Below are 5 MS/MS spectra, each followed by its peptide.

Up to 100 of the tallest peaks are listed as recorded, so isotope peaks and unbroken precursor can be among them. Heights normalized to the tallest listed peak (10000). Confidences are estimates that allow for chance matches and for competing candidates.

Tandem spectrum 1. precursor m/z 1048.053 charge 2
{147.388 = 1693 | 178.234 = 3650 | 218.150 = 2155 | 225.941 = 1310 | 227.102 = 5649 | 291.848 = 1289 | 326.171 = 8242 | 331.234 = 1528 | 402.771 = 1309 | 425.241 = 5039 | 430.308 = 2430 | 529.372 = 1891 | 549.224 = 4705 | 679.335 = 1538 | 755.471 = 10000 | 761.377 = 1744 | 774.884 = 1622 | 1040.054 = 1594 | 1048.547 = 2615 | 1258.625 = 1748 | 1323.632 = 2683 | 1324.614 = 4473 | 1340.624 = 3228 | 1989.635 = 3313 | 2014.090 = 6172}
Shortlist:
- QWGGHLVNM(ox)TTVPEVVLAK - good
Molecular formula: C94H151N25O27S; Calculated monoisotopic mass: 2094.0932 Da; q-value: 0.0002
Identified fragments: 218.15 is y2 | 331.23 is y3 | 430.31 is y4 | 529.37 is y5 | 755.47 is y7 | 679.34 is b6 | 1340.62 is b12 | 549.22 is b5-NH3 | 761.38 is b7-NH3 | 1323.63 is b12-NH3 | 774.88 is b14-H2O++ | 227.10 is internal PE | 326.17 is internal VPE | 425.24 is internal VPEV

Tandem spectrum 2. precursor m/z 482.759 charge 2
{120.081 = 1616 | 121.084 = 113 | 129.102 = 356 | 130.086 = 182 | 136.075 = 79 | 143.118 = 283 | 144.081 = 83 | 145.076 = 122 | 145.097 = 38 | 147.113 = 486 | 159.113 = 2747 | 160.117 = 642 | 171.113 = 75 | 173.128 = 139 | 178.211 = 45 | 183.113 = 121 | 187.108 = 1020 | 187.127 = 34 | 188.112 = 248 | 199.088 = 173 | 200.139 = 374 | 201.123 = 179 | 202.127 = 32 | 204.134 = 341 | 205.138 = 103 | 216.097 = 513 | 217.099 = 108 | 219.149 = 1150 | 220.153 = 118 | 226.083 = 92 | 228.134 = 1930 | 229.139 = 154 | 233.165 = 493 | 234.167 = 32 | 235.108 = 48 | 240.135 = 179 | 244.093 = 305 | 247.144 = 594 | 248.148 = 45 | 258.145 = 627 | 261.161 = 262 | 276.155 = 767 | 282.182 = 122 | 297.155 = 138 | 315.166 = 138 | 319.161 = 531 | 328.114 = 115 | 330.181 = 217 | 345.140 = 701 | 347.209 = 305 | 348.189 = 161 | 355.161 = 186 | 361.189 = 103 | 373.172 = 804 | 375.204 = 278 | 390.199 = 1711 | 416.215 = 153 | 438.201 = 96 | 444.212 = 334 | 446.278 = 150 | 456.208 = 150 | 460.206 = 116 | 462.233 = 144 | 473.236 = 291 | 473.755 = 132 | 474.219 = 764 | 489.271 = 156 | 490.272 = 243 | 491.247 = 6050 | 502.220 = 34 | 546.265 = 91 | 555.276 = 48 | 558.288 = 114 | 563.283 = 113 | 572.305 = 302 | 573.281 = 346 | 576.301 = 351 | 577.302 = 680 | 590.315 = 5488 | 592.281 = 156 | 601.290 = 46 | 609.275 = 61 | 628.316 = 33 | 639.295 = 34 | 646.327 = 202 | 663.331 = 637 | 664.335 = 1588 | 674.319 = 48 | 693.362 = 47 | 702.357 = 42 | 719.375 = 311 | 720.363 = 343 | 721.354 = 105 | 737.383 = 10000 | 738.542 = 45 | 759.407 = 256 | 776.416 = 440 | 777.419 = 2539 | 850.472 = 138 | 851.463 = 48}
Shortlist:
- GGIFVTNEK - firm
Molecular formula: C43H69N11O14; Calculated monoisotopic mass: 963.5025 Da; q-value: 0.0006
Identified fragments: 147.11 is y1 | 276.16 is y2 | 390.20 is y3 | 491.25 is y4 | 590.32 is y5 | 737.38 is y6 | 850.47 is y7 | 228.13 is b3 | 375.20 is b4 | 129.10 is y1-H2O | 130.09 is y1-NH3 | 258.15 is y2-H2O | 373.17 is y3-NH3 | 473.24 is y4-H2O | 474.22 is y4-NH3 | 572.31 is y5-H2O | 719.38 is y6-H2O | 720.36 is y6-NH3 | 200.14 is a3 | 347.21 is a4 | 473.76 is prec-H2O++ | 143.12 is internal GI-CO | 171.11 is internal GI | 173.13 is internal VT-CO | 183.11 is internal VT-H2O | 201.12 is internal VT | 216.10 is internal TN | 219.15 is internal FV-CO | 226.08 is internal NE-H2O | 233.17 is internal IF-CO | 244.09 is internal NE | 247.14 is internal FV | 261.16 is internal IF | 297.16 is internal VTN-H2O | 315.17 is internal VTN | 345.14 is internal TNE | 444.21 is internal VTNE | 462.23 is internal FVTN | 120.08 is immonium F | 121.08 is immonium F M+1 | 202.13 is internal VT M+1 | 217.10 is internal TN M+1 | 220.15 is internal FV-CO M+1 | 229.14 is b3 M+1 | 234.17 is internal IF-CO M+1 | 248.15 is internal FV M+1

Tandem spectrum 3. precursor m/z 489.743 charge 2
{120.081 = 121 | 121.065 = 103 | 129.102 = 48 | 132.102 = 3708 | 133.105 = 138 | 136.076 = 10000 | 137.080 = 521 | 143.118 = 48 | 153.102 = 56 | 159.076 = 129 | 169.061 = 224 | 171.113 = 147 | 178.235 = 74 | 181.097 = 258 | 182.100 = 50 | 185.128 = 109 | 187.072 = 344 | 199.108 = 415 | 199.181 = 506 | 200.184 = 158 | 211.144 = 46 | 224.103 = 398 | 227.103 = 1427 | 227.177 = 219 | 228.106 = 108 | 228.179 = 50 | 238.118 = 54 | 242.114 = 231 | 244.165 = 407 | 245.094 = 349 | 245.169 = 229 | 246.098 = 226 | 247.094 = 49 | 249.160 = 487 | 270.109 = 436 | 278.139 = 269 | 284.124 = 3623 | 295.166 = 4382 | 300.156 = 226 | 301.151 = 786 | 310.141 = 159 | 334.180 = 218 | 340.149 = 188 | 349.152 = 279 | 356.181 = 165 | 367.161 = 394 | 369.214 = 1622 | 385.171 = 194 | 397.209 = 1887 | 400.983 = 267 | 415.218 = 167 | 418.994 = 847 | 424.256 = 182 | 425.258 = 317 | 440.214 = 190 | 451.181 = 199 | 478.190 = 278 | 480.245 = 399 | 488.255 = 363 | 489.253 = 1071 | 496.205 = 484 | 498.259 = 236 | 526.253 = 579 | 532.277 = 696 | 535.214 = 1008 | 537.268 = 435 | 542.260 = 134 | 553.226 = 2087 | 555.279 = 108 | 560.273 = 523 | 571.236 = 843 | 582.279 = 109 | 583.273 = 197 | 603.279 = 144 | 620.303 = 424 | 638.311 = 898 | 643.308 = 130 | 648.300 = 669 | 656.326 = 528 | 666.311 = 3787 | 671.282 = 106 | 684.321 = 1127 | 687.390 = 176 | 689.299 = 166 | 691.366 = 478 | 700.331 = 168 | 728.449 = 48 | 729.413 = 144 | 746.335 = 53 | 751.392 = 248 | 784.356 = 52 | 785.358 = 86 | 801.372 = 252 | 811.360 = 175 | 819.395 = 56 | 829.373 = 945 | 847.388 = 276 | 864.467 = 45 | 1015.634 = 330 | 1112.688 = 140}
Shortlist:
- EGTPEGLYL - firm
Molecular formula: C44H67N9O16; Calculated monoisotopic mass: 977.4706 Da; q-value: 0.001
Identified fragments: 132.10 is y1 | 295.17 is y2 | 691.37 is y6 | 187.07 is b2 | 385.17 is b4 | 571.24 is b6 | 684.32 is b7 | 847.39 is b8 | 169.06 is b2-H2O | 270.11 is b3-H2O | 367.16 is b4-H2O | 496.21 is b5-H2O | 553.23 is b6-H2O | 666.31 is b7-H2O | 829.37 is b8-H2O | 159.08 is a2 | 656.33 is a7 | 819.40 is a8 | 143.12 is internal GL-CO | 171.11 is internal GL | 181.10 is internal TP-H2O | 199.11 is internal TP | 227.10 is internal PE | 284.12 is internal PEG | 300.16 is internal EGL | 397.21 is internal PEGL | 560.27 is internal PEGLY | 136.08 is immonium Y | 133.11 is y1 M+1 | 137.08 is immonium Y M+1 | 182.10 is internal TP-H2O M+1 | 228.11 is internal PE M+1

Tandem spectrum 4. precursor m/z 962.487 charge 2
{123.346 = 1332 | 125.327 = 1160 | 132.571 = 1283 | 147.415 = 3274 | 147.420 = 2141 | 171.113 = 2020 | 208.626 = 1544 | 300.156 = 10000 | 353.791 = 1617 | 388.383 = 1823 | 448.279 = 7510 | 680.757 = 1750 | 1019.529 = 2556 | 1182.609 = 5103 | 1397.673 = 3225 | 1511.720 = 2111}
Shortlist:
- LGELNNTYNNETISTLK - good
Molecular formula: C82H134N22O31; Calculated monoisotopic mass: 1922.9585 Da; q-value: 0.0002
Identified fragments: 448.28 is y4 | 1019.53 is y9 | 1182.61 is y10 | 1397.67 is y12 | 1511.72 is y13 | 171.11 is b2 | 300.16 is b3

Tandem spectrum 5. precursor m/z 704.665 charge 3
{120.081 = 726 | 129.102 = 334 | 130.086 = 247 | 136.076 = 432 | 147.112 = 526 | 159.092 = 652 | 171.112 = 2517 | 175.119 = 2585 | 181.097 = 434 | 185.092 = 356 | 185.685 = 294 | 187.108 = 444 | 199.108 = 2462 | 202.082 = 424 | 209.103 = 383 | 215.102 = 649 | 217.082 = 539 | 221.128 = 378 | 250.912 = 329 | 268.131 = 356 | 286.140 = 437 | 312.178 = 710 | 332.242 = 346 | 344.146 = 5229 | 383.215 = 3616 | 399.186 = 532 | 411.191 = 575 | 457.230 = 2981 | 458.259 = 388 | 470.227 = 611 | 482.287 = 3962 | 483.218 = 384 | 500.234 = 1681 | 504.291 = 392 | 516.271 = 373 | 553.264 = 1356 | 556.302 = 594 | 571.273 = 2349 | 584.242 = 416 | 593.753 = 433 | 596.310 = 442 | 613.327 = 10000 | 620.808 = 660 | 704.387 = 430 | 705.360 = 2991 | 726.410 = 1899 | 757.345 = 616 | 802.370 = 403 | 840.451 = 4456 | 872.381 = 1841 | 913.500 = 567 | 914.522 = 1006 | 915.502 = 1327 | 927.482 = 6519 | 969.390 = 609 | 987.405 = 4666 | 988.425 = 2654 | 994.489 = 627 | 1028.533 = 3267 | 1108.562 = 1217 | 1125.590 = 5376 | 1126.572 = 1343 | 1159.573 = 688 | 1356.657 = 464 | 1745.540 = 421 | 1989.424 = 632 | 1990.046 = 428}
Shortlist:
- TPTEAAWDDPTSNIMVAHR - good
Molecular formula: C90H138N26O31S; Calculated monoisotopic mass: 2110.9742 Da; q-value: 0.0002
Identified fragments: 175.12 is y1 | 312.18 is y2 | 383.22 is y3 | 482.29 is y4 | 613.33 is y5 | 726.41 is y6 | 840.45 is y7 | 927.48 is y8 | 1028.53 is y9 | 1125.59 is y10 | 620.81 is y11++ | 199.11 is b2 | 500.23 is b5 | 571.27 is b6 | 757.35 is b7 | 872.38 is b8 | 987.41 is b9 | 1108.56 is y10-NH3 | 181.10 is b2-H2O | 411.19 is b4-H2O | 553.26 is b6-H2O | 969.39 is b9-H2O | 171.11 is a2 | 202.08 is internal SN | 209.10 is internal AH | 268.13 is internal PTS-H2O | 286.14 is internal PTS | 399.19 is internal PTEA | 470.23 is internal PTEAA | 159.09 is immonium W

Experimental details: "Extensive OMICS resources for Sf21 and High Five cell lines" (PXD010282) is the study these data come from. Organisms in this study: Spodoptera frugiperda and Trichoplusia ni. Enzyme used for proteolysis: trypsin. These are deconvoluted peaks, so an ion of higher charge, the precursor included, can appear at its 1+ m/z.